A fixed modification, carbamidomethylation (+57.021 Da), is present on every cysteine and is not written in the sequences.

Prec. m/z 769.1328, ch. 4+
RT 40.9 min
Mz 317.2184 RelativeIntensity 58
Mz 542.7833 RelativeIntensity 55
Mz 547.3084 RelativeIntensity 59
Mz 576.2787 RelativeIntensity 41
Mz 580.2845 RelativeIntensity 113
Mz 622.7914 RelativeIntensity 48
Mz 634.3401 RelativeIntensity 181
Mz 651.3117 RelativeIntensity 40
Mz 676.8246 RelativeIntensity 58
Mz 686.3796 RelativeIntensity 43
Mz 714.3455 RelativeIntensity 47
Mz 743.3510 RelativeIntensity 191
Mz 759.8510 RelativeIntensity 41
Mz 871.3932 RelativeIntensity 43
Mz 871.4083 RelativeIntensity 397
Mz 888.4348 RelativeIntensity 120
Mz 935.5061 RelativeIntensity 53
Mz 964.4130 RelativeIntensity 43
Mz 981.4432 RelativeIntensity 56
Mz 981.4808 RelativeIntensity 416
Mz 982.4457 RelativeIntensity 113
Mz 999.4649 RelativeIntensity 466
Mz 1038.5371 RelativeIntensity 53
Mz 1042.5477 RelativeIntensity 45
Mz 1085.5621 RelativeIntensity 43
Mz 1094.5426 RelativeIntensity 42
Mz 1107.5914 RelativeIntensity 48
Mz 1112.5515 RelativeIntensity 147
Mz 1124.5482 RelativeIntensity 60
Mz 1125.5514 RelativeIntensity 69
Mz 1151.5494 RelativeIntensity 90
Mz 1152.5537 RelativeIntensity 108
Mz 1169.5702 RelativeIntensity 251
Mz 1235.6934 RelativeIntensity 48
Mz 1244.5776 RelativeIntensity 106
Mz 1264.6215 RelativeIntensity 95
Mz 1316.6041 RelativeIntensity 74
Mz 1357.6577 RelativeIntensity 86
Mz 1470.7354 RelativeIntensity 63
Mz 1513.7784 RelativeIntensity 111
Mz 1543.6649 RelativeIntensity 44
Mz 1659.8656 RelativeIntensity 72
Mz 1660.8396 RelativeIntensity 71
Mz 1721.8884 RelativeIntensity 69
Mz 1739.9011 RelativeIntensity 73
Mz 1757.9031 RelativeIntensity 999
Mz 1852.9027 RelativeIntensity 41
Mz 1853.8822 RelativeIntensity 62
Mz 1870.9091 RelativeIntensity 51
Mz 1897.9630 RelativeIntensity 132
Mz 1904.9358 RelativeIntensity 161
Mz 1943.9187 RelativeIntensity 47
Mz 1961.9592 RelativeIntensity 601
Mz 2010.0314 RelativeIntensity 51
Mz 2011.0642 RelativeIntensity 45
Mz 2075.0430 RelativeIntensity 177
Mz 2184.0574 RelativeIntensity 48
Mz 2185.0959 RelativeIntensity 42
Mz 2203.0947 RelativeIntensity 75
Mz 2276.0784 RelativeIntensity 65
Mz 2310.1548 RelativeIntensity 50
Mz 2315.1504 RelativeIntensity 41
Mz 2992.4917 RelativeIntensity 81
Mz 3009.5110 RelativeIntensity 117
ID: AVNHGTYQQIGM(+15.99)PFYDKTASTLSTELGK [99%]
Modified residues: oxidation on M12 | Elemental formula: C135H209N35O45S | Monoisotopic mass: 3072.4863 Da | Precursor mass error: +5.1 ppm | Backbone bonds with an ion: 15 of 27 | From protein: T9SS C-terminal target domain-containing protein (D1632_04700, A0A3M7LCL1) | Residues: 138-165 | Species: Chryseobacterium nematophagum
Assignments:
m/z 317.22: y3
m/z 547.31: y5
m/z 634.34: y6
m/z 935.51: y9
m/z 1107.59: y11
m/z 1235.69: y12
m/z 1513.78: y14
m/z 1660.84: y15
m/z 1757.90: y16
m/z 1904.94: y17
m/z 1961.96: y18
m/z 981.48: y18^2
m/z 2075.04: y19
m/z 2203.09: y20
m/z 580.28: b6
m/z 743.35: b7
m/z 871.41: b8
m/z 999.46: b9
m/z 1112.55: b10
m/z 1169.57: b11
m/z 1316.60: b12
m/z 1739.90: y16-H2O
m/z 1897.96: y18-CH4SO
m/z 2185.10: y20-H2O
m/z 982.45: b9-NH3
m/z 1094.54: b10-H2O
m/z 1152.55: b11-NH3
m/z 576.28: b11-H2O^2
m/z 651.31: int(PFYDK)

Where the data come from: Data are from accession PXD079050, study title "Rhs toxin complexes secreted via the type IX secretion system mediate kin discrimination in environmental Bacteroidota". Origin (species): Chryseobacterium nematophagum. Sample details: material: culture supernatant (secreted proteins); genotype: wild type; time: overnight culture; extract: TCA precipitation. Digestion was done with trypsin. Instrument for these spectra: timsTOF HT.